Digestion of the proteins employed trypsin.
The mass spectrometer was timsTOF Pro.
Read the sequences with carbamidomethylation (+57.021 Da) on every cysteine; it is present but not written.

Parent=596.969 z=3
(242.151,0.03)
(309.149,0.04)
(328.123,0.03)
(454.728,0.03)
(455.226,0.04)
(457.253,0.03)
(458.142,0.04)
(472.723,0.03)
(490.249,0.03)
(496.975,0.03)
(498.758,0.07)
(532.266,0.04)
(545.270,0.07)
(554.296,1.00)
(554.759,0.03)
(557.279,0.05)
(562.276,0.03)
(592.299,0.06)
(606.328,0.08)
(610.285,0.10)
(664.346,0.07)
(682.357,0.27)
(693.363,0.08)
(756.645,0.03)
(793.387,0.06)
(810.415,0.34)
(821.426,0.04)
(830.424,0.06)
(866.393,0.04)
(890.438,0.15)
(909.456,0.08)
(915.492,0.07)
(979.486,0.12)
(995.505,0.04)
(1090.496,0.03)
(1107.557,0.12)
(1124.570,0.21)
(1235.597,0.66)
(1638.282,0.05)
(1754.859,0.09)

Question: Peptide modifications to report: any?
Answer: None.

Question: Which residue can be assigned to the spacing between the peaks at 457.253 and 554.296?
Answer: Observed 97.043, residue mass 97.053, matched to proline (P).

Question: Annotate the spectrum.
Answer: [(457.25, "y5"), (554.30, "y6"), (682.36, "y7"), (810.42, "y8"), (592.30, "y12^2"), (242.15, "b2"), (606.33, "b5"), (693.36, "b6"), (821.43, "b7"), (454.73, "b8^2"), (979.49, "b9"), (490.25, "b9^2"), (1107.56, "b10"), (1235.60, "b11"), (793.39, "y8-NH3"), (890.44, "b8-H2O"), (545.27, "b10-H2O^2")]

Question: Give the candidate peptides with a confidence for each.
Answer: LQQHVSQSAQQPGGPAR
Reliability: almost certain, 99%

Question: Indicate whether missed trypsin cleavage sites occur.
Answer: Count: 0.